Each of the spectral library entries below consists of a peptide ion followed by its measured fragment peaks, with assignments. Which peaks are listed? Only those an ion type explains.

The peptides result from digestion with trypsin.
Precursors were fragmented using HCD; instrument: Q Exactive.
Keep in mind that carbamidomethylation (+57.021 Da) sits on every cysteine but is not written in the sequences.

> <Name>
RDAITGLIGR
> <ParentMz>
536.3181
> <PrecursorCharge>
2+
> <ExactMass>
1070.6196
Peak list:
Mz 86.097 Int 999 [imm. L/I]
Mz 527.804 Int 471 [p-17^2+]
Mz 175.119 Int 313 [y1]
Mz 515.331 Int 120 [y5]
Mz 727.410 Int 103 [b7]
Mz 272.136 Int 85 [b2]
Mz 915.527 Int 73 [y9]
Mz 800.493 Int 72 [y8]
Mz 112.088 Int 66 [imm. R-17]
Mz 157.109 Int 60 [y1-18]
Mz 158.093 Int 54 [y1-17]
Mz 215.115 Int 53 [y2-17]
Mz 232.140 Int 50 [y2]
Mz 527.310 Int 45 [p-18^2+]
Mz 614.326 Int 43 [b6]
Mz 88.040 Int 40 [imm. D]
Mz 840.486 Int 31 [b8]
Confidence: secure

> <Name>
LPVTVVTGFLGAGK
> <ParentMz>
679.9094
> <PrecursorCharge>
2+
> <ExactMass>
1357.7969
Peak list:
Mz 931.524 Int 999 [y10-17]
Mz 1049.598 Int 780 [y11]
Mz 849.482 Int 640 [y9]
Mz 211.144 Int 552 [b2]
Mz 750.414 Int 485 [y8]
Mz 183.149 Int 329 [a2]
Mz 948.550 Int 307 [y10]
Mz 623.364 Int 273 [y13^2+]
Mz 1148.668 Int 268 [y12]
Mz 649.367 Int 240 [y7]
Mz 298.177 Int 233 [PVT internal]
Mz 332.193 Int 197 [y4]
Mz 310.212 Int 181 [b3]
Mz 147.113 Int 174 [y1]
Mz 120.081 Int 154 [imm. F]
Mz 393.250 Int 152 [b4-18]
Mz 397.247 Int 150 [PVTV internal]
Mz 280.166 Int 146 [PVT-18 internal]
Mz 129.102 Int 143 [y1-18]
Mz 445.277 Int 133 [y5]
Mz 614.359 Int 130 [y13-18^2+]
Mz 492.318 Int 129 [b5-18]
Mz 204.135 Int 112 [y2]
Mz 496.316 Int 94 [PVTVV internal]
Mz 510.334 Int 88 [b5]
Mz 482.333 Int 73 [a5]
Mz 130.087 Int 67 [y1-17]
Mz 275.170 Int 58 [y3]
Mz 592.348 Int 57 [y6]
Mz 300.192 Int 49 [VTV internal]
Mz 282.181 Int 40 [VTV-18 internal]
Mz 609.393 Int 38 [b6]
Confidence: secure

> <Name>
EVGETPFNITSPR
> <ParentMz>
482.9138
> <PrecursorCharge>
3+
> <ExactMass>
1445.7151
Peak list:
Mz 460.253 Int 999 [y4]
Mz 120.081 Int 405 [imm. F]
Mz 687.379 Int 360 [y6]
Mz 359.205 Int 296 [y3]
Mz 573.336 Int 290 [y5]
Mz 201.124 Int 271 [a2]
Mz 187.072 Int 252 [GE internal]
Mz 175.119 Int 176 [y1]
Mz 359.170 Int 141 [PFN internal]
Mz 498.219 Int 140 [b5-18]
Mz 255.145 Int 140 [y2-17]
Mz 288.119 Int 138 [GET internal]
Mz 272.172 Int 126 [y2]
Mz 211.108 Int 118 [b2-18]
Mz 217.134 Int 109 [PF-28 internal]
Mz 516.230 Int 101 [b5]
Mz 200.140 Int 92 [NI-28 internal]
Mz 102.056 Int 91 [a1]
Mz 466.255 Int 88 [y8^2+]
Mz 834.449 Int 75 [y7]
Mz 270.108 Int 75 [GET-18 internal]
Mz 457.740 Int 71 [y8-17^2+]
Mz 931.499 Int 70 [y8]
Mz 670.352 Int 65 [y6-17]
Mz 229.118 Int 64 [b2]
Mz 245.129 Int 63 [PF internal]
Mz 817.422 Int 48 [y7-17]
Mz 397.172 Int 45 [b4-18]
Mz 159.077 Int 44 [GE-28 internal]
Mz 213.087 Int 43 [ET-18 internal]
Mz 613.280 Int 40 [b6]
Mz 742.342 Int 39 [b7-18]
Mz 215.139 Int 39 [IT internal]
Mz 760.351 Int 37 [b7]
Mz 874.395 Int 36 [b8]
Mz 197.129 Int 36 [IT-18 internal]
Mz 228.133 Int 33 [NI internal]
Mz 171.113 Int 32 [TP-28 internal]
Mz 199.107 Int 32 [TP internal]
Mz 516.774 Int 31 [y9^2+]
Mz 262.119 Int 30 [FN internal]
Mz 508.264 Int 30 [y9-17^2+]
Mz 158.093 Int 29 [y1-17]
Mz 231.097 Int 29 [ET internal]
Mz 415.182 Int 28 [b4]
Mz 387.191 Int 26 [a4]
Mz 342.179 Int 25 [y3-17]
Mz 914.472 Int 25 [y8-17]
Mz 856.383 Int 23 [b8-18]
Confidence: secure

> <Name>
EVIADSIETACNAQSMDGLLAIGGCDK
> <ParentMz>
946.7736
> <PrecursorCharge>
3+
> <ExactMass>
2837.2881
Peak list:
Mz 536.214 Int 999 [y5]
Mz 720.335 Int 664 [y7]
Mz 833.421 Int 572 [y8]
Mz 649.298 Int 516 [y6]
Mz 1336.626 Int 367 [y13]
Mz 1118.552 Int 346 [y11]
Mz 1003.526 Int 284 [y10]
Mz 229.118 Int 259 [b2]
Mz 201.123 Int 214 [a2]
Mz 1249.590 Int 211 [y12]
Mz 479.192 Int 207 [y4]
Mz 857.426 Int 135 [b8]
Mz 342.203 Int 134 [b3]
Mz 597.291 Int 129 [b6-18]
Mz 324.192 Int 129 [b3-18]
Mz 710.373 Int 115 [b7-18]
Mz 1464.681 Int 113 [y14]
Mz 615.303 Int 107 [b6]
Mz 300.156 Int 101 [IAD internal]
Mz 1011.501 Int 95 [b10-18]
Mz 728.388 Int 87 [b7]
Mz 940.466 Int 86 [b9-18]
Mz 1447.662 Int 84 [y14-17]
Mz 528.266 Int 81 [b5]
Mz 1374.625 Int 75 [b13]
Mz 958.478 Int 75 [b9]
Mz 1029.511 Int 69 [b10]
Mz 346.116 Int 68 [ACN internal]
Mz 413.243 Int 63 [b4]
Mz 275.080 Int 63 [CN internal]
Mz 422.170 Int 63 [y3]
Mz 839.415 Int 58 [b8-18]
Mz 262.140 Int 55 [y2]
Mz 1535.727 Int 54 [y15]
Mz 211.108 Int 48 [b2-18]
Mz 518.201 Int 47 [y5-18]
Mz 510.258 Int 45 [b5-18]
Mz 1318.619 Int 42 [y13-18]
Mz 1649.770 Int 40 [y16]
Mz 1502.695 Int 40 [b14]
Confidence: secure

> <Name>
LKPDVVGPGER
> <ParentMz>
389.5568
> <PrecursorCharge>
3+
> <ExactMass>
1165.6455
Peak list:
Mz 515.257 Int 999 [y5]
Mz 229.621 Int 527 [y4^2+]
Mz 86.097 Int 491 [imm. L/I]
Mz 175.119 Int 489 [y1]
Mz 458.236 Int 458 [y4]
Mz 361.183 Int 326 [y3]
Mz 312.155 Int 310 [PDV internal]
Mz 468.244 Int 244 [PDVVG internal]
Mz 84.081 Int 205 [imm. K-17]
Mz 614.323 Int 161 [y6]
Mz 553.336 Int 156 [b5]
Mz 536.306 Int 128 [b5-17]
Mz 440.251 Int 103 [KPDV internal]
Mz 102.055 Int 94 [imm. E]
Mz 498.229 Int 83 [y5-17]
Mz 84.045 Int 77 [imm. E-18]
Mz 258.132 Int 76 [y5^2+]
Mz 158.092 Int 61 [y1-17]
Mz 242.187 Int 54 [b2]
Mz 112.087 Int 52 [imm. R-17]
Mz 441.207 Int 34 [y4-17]
Mz 497.249 Int 31 [y5-18]
Mz 256.165 Int 31 [VVG internal]
Mz 411.223 Int 27 [PDVV internal]
Mz 454.268 Int 25 [b4]
Mz 304.161 Int 22 [y2]
Mz 227.636 Int 22 [b4^2+]
Mz 527.283 Int 22 [y10^2+]
Mz 525.341 Int 21 [a5]
Confidence: secure